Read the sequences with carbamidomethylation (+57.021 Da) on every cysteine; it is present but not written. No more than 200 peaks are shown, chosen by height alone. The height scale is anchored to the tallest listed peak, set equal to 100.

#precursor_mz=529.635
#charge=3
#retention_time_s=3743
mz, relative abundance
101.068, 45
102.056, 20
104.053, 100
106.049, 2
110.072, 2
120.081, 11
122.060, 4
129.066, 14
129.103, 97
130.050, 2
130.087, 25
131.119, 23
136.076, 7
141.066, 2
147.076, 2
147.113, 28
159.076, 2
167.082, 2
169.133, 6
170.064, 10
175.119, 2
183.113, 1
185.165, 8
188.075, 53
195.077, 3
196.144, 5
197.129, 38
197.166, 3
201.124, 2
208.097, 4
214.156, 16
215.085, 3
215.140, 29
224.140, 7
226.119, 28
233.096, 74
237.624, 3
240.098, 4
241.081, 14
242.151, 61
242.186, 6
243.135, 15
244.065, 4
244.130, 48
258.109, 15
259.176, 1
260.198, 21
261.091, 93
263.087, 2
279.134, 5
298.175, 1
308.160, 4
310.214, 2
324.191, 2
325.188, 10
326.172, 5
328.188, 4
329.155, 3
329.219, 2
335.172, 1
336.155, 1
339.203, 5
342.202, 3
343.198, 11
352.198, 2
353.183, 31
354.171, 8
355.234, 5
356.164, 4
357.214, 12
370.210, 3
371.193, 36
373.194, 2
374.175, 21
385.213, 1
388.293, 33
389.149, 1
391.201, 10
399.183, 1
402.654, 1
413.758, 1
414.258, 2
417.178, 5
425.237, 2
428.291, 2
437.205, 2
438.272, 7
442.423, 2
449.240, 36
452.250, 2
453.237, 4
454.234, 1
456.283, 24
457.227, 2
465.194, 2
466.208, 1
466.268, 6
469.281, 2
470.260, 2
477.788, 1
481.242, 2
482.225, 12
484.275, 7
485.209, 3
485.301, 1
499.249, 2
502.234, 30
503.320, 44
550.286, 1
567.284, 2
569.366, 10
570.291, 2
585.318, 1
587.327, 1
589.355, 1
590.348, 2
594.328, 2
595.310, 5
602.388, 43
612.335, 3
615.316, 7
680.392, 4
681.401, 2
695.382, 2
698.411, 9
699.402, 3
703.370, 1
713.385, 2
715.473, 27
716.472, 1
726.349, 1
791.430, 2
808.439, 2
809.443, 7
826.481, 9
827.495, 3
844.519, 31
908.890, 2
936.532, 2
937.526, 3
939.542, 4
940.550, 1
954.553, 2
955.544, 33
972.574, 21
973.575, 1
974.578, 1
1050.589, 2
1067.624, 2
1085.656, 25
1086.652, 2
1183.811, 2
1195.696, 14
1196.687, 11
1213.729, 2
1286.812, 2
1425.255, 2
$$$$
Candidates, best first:
* MEIQLQELVDKIK (0.99)
Modified residues: none
Chemical formula: C70H123N17O22S
Calculated monoisotopic mass: 1585.8749 Da
Cleavages seen: 11 of 12
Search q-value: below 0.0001
From protein: V-type ATP synthase subunit E (atpE, A0A0B7GQ60)
Location: 1-13
Order taken from the database: M1-E2
Identified fragments:
102.056	imm E
104.053	imm M
129.103	y1-H2O+
130.087	y1-NH3+
147.113	y1+
214.156	internal IQ-CO
215.140	internal EI-CO
233.096	a2+
240.098	internal QE-H2O
242.151	internal IQ
242.186	y2-H2O+
243.135	internal EI
244.130	internal DK
258.109	internal QE
260.198	y2+
261.091	b2+
324.191	internal ELV-H2O
328.188	internal LVD
342.202	internal ELV
343.198	internal VDK
353.183	internal EIQ-H2O
355.234	internal IQL
356.164	b3-H2O+
357.214	internal DKI
370.210	internal QLQ
371.193	internal EIQ
374.175	b3+
388.293	y3+
413.758	y7-H2O++
456.283	internal LVDK
457.227	internal ELVD
470.260	internal QELV
477.788	y8-H2O++
484.275	internal EIQL
485.209	b4-NH3+
499.249	internal QLQE
502.234	b4+
503.320	y4+
587.327	a5+
602.388	y5+
615.316	b5+
715.473	y6+
716.472	y6+ isotope
726.349	b6-NH3+
827.495	y7-NH3+
844.519	y7+
955.544	y8-NH3+
972.574	y8+
973.575	y8+ isotope
974.578	y8+ 2nd isotope
1085.656	y9+
1086.652	y9+ isotope
1195.696	y10-H2O+
1213.729	y10+

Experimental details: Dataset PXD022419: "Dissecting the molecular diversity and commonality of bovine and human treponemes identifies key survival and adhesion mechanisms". Sample conditions: material: cell pellet. The digest was prepared with trypsin. Recorded on Q Exactive.